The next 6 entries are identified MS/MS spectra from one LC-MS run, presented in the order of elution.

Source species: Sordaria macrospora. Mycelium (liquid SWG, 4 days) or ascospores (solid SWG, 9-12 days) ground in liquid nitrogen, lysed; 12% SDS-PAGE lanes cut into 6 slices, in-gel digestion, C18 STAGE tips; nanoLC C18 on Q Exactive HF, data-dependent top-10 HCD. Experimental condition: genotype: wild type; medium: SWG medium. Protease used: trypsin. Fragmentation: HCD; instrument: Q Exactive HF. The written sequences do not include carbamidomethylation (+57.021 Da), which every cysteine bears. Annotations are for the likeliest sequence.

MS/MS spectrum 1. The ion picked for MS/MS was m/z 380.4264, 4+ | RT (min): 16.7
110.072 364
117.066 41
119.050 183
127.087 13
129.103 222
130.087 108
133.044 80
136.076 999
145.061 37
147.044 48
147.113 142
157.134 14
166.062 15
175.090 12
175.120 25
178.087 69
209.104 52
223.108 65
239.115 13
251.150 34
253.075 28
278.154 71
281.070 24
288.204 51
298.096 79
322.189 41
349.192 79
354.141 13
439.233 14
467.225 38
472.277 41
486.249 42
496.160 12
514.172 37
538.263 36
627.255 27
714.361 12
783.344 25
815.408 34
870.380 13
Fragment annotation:
147.113,y1 +K
278.154,y2 +M
349.192,y3 +A
486.249,y4 +H
714.361,y6 +DL
815.408,y7 +T
129.103,y1-18
130.087,y1-17
223.108,a2
117.066,int(SG-28)
145.061,int(SG)
209.104,int(HA)
239.115,int(HT)
251.150,int(LH)
298.096,int(CH)
322.189,int(LHA)
354.141,int(HTD)
467.225,int(HTDL)
514.172,int(CHTD)
110.072,immonium H
133.044,immonium C(cam)
136.076,immonium Y
ID: YSGVCHTDLHAMK
Assignment confidence: 99%
Elemental formula: C64H99N19O20S2
Calculated monoisotopic mass: 1517.6755 Da
Precursor mass error: +0.6 ppm
Species: Sordaria macrospora
Order not shown by the fragments: Y1-H6, D8-L9

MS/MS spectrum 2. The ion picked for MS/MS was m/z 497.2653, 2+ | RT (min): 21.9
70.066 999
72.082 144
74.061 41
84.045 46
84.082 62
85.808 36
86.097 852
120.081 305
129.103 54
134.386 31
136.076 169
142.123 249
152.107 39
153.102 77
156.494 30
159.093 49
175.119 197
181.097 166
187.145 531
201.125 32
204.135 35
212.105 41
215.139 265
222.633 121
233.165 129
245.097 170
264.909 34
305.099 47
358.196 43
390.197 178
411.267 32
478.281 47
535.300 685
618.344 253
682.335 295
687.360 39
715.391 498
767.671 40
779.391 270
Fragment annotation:
175.119,y1 +R
478.281,y4 +GFV
535.300,y5 +G
682.335,y6 +M[+15.9949]
779.391,y7 +P
390.197,y7^2
215.139,b2 +IT
715.391,y7-64
358.196,y7-64^2
187.145,a2
245.097,int(PM[+15.9949])
70.066,immonium P
72.082,immonium V
74.061,immonium T
86.097,immonium L/I
120.081,immonium F
ID: ITPM[+15.9949]GGFVR
Assignment confidence: 99%
Elemental formula: C44H72N12O12S
Calculated monoisotopic mass: 992.5113 Da
Precursor mass error: +4.7 ppm
Species: Sordaria macrospora
Order not shown by the fragments: I1-T2, G6-V8

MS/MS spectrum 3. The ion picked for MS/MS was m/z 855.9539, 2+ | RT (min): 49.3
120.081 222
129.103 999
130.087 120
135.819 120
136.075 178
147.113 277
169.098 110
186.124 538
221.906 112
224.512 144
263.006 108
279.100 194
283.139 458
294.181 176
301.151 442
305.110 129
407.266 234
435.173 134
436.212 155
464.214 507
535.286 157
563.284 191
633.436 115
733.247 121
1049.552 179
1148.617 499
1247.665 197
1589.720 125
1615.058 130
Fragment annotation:
147.113,y1 +K
294.181,y2 +F
407.266,y3 +L
633.436,y5 +II
1049.552,y9
1148.617,y10 +V
186.124,b2 +GK
301.151,b3 +D
464.214,b4 +Y
563.284,b5 +V
129.103,y1-18
130.087,y1-17
169.098,b2-17
283.139,b3-18
535.286,a5
279.100,int(DY)
120.081,immonium F
136.075,immonium Y
ID: GKDYVVEDGDIILFK
Assignment confidence: 99%
Elemental formula: C79H123N17O25
Calculated monoisotopic mass: 1709.8876 Da
Precursor mass error: +3.3 ppm
Species: Sordaria macrospora
Order not shown by the fragments: G1-K2, E7-D10

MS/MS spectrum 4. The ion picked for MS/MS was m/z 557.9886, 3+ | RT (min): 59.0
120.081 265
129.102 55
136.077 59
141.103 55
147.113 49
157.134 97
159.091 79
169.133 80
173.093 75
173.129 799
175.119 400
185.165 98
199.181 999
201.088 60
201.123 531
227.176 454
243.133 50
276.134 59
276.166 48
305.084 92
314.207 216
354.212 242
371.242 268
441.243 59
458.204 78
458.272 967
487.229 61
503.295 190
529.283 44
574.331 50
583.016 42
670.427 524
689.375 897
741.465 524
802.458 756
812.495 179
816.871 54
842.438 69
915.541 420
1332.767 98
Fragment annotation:
175.119,y1 +R
371.242,y3 +PV
458.272,y4 +S
670.427,y6 +IV
741.465,y7 +A
812.495,y8 +A
227.176,b2 +LI
574.331,b5 +EAF
354.212,y3-17
441.243,y4-17
842.438,b9-18
199.181,a2
173.093,int(TA)
201.088,int(EA)
243.133,int(IE)
276.134,int(AFG)
120.081,immonium F
ID: LIEAFGAGTAAIVSPVR
Assignment confidence: 99%
Elemental formula: C76H126N20O22
Calculated monoisotopic mass: 1670.9356 Da
Precursor mass error: +5.0 ppm
Species: Sordaria macrospora
Order not shown by the fragments: E3-F5, G6-T9, I12-V13, P15-V16
Looks chimeric with: SLIIWNLTR [z=2] - b2 201.123, y2 276.166, b3 314.207, y4 503.295, y5 689.375, y6 802.458, y7 915.541

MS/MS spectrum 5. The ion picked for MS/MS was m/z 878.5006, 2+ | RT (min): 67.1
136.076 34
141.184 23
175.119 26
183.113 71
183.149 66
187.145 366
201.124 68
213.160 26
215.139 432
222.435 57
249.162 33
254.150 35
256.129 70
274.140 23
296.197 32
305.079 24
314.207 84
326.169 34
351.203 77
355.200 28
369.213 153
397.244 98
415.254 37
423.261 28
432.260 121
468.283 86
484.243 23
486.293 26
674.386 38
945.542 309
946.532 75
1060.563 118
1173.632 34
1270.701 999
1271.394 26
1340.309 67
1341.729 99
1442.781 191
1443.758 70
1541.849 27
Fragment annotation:
175.119,y1 +R
432.260,y4 +GVT
674.386,y6 +LE
945.542,y9 +GTI
1060.563,y10 +D
1173.632,y11 +L
1270.701,y12 +P
1341.729,y13 +A
1442.781,y14 +T
1541.849,y15 +V
215.139,b2 +TL
314.207,b3 +V
415.254,b4 +T
486.293,b5 +A
296.197,b3-18
397.244,b4-18
468.283,b5-18
187.145,a2
183.113,int(VT-18)
201.124,int(VT)
213.160,int(LV)
326.169,int(PLD)
369.213,int(VTAP)
484.243,int(PLDGT)
ID: TLVTAPLDGTILEGVTR
Assignment confidence: 99%
Elemental formula: C77H134N20O26
Calculated monoisotopic mass: 1754.9778 Da
Precursor mass error: +5.0 ppm
Species: Sordaria macrospora
Order not shown by the fragments: T1-L2, G9-I11, L12-E13, G14-T16

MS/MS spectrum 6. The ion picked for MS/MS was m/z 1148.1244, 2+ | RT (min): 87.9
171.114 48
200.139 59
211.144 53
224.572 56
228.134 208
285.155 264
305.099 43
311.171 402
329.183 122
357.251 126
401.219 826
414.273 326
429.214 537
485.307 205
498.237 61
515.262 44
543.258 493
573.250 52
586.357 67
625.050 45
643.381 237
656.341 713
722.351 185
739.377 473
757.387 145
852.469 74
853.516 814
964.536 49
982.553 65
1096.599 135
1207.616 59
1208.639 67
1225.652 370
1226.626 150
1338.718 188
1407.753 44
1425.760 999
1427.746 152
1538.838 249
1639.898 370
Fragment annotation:
357.251,y3 +PLK
414.273,y4 +G
485.307,y5 +A
586.357,y6 +T
643.381,y7 +G
853.516,y9 +PL
982.553,y10 +E
1096.599,y11 +N
1225.652,y12 +E
1338.718,y13 +I
1425.760,y14 +S
1538.838,y15 +I
1639.898,y16 +T
429.214,b4
543.258,b5 +N
656.341,b6 +I
757.387,b7 +T
964.536,y10-18
1207.616,y12-18
1407.753,y14-18
739.377,b7-18
852.469,b8-18
401.219,a4
515.262,a5
171.114,int(GI)
200.139,int(IN-28)
211.144,int(PL)
228.134,int(IN)
285.155,int(GIN)
311.171,int(NIT-18)
329.183,int(NIT)
ID: [-17.0265]-QFGINITISIENEPLGTAGPLK
Assignment confidence: 99%
Elemental formula: C104H167N25O33
Calculated monoisotopic mass: 2294.2158 Da
Precursor mass error: +8.0 ppm
Species: Sordaria macrospora
Order not shown by the fragments: Q1-I4, P14-L15, P20-K22